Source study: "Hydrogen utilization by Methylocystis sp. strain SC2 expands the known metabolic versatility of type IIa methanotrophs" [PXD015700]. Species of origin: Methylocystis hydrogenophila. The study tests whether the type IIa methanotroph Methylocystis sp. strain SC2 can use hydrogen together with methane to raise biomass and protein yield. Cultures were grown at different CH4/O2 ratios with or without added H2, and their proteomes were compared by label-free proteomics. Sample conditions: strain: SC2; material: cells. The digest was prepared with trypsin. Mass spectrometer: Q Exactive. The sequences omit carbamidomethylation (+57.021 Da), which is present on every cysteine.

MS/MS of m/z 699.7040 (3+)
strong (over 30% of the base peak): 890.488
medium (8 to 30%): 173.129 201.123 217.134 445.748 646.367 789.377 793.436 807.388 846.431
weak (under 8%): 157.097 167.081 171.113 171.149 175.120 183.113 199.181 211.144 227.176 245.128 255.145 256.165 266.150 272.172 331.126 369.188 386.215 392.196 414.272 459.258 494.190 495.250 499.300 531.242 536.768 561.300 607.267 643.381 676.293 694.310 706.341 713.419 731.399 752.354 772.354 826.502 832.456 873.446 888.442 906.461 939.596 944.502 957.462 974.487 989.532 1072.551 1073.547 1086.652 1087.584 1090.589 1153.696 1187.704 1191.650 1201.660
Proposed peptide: TVSNEYIVTTVPFFLNPR
Confidence: high
PTMs: none; Theoretical neutral mass: 2096.0942 Da; Mass error: -1.9 ppm; Explained intensity: 69%; Bonds covered: 12 of 17; Precursor neutral mass: 2096.090 Da
Peak identities: 890.488 = y7, 173.129 = a2, 646.367 = y5, 445.748 = y7++, 793.436 = y6, 201.123 = b2, 217.134 = PF-CO internal, 807.388 = b7, 789.377 = b7-H2O, 245.128 = PF internal, 272.172 = y2, 499.300 = y4, 694.310 = b6, 989.532 = y17-H2O++, 676.293 = b6-H2O, 888.442 = b8-H2O, 1191.650 = y10, 175.120 = y1, 906.461 = b8, 392.196 = PFF internal, 494.190 = SNEY internal, 386.215 = y3, 531.242 = b5, 183.113 = b2-H2O, 255.145 = y2-NH3, 331.126 = SNE internal, 369.188 = y3-NH3